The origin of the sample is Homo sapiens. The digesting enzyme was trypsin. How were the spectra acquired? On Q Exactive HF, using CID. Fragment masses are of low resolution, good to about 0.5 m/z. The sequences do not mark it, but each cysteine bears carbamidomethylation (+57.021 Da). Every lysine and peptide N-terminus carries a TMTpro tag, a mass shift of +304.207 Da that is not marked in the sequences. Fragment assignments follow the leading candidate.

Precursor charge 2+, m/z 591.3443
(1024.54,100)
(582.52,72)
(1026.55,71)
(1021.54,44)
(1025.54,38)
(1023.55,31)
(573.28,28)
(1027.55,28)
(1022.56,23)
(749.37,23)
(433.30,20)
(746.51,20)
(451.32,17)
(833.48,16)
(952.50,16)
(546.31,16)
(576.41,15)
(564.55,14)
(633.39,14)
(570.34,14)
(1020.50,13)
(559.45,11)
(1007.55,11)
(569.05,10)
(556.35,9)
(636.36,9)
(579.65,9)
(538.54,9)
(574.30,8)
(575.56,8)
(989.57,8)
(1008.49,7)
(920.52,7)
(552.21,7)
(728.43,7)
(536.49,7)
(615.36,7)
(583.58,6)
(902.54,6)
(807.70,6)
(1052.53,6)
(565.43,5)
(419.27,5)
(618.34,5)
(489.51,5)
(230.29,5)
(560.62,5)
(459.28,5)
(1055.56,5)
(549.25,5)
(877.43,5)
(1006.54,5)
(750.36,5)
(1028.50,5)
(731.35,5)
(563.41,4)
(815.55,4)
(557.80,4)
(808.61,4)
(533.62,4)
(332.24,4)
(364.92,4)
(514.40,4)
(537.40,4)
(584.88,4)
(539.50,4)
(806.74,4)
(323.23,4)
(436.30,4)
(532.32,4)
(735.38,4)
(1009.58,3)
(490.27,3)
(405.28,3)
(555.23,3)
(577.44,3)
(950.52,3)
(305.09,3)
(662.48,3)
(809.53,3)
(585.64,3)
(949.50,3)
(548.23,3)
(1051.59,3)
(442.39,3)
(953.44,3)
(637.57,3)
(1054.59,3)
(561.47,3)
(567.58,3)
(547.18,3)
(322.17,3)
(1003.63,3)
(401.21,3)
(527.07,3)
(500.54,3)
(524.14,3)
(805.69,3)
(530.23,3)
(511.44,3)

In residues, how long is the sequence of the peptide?
Residues: 8.

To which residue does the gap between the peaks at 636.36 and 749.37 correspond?
Spacing 113.01 -> leucine or isoleucine (L/I), residue mass 113.08.

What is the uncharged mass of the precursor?
(m/z − 1.00728) × 2 = 1180.674 Da.

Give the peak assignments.
y5 549.25 | y6 +S 636.36 | y7 +L 749.37 | b1 +Q 433.30 | b2 +L 546.31 | b3 +S 633.39 | b4 +L 746.51 | b5 +S 833.48 | b6 +S 920.52 | b7 +S 1007.55 | y6-H2O 618.34 | y7-H2O 731.35 | b3-H2O 615.36 | b4-H2O 728.43 | b5-H2O 815.55 | b6-H2O 902.54 | b7-H2O 989.57 | a1 405.28 | precursor-H2O 2+ 582.52 | b2 isotope 547.18 | y7 isotope 750.36 | b7 isotope 1008.49

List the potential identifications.
QLSLSSSR (secure)

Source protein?
LIM domain-containing protein 1 (LIMD1, Q9UGP4), residues 231 to 238.

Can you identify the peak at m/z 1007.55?
It is b7 at m/z 1007.55: the first 7 residues (QLSLSSS), charge 1+.